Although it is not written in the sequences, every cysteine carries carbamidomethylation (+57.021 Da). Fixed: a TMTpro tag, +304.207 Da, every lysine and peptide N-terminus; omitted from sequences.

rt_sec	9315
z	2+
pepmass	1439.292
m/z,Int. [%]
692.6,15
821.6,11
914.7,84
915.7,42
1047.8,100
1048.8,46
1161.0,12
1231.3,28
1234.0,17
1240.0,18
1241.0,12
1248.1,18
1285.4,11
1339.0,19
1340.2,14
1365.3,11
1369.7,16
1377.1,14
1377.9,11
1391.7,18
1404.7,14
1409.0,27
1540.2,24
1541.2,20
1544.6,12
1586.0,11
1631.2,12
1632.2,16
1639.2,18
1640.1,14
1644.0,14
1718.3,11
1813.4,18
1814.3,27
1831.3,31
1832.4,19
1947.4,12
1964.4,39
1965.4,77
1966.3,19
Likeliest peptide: LGPGGLDPVEVYESLPEELQK
ID confidence: strong, 90%
Mods: only the fixed ones | Molecular formula: C118[13C]14H211N25[15N]4O41 | Calculated mass: 2876.5668 Da | Share of listed intensity explained: 64% | Bonds covered: 9 of 20 | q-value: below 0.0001 | Protein: Hsp90 co-chaperone Cdc37 (CDC37, Q16543) | Measured neutral mass: 2876.569 Da | Stretches of unproven order: L1-D7, P8-E10, P16-E17, L19-K21
Marked peaks:
692.6	y3
821.6	y4
914.7	b7
915.7	b7 13C
1047.8	y6
1048.8	y6 13C
1161.0	y7
1240.0	b10
1241.0	b10 13C
1248.1	y8
1339.0	b11
1377.1	y9
1377.9	y9 13C
1540.2	y10
1541.2	y10 13C
1631.2	b13
1639.2	y11
1640.1	y11 13C
1718.3	b14
1813.4	b15-H2O
1831.3	b15
1832.4	b15 13C
1964.4	y14

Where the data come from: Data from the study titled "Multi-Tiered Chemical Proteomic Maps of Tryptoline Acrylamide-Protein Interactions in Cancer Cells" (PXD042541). The material is from Homo sapiens. Recorded for this sample: strain: Ramos; material: cells. The enzyme used for digestion was trypsin. The technique used to fragment the peptides was CID. MS2 resolution: low (0.5 m/z tolerance).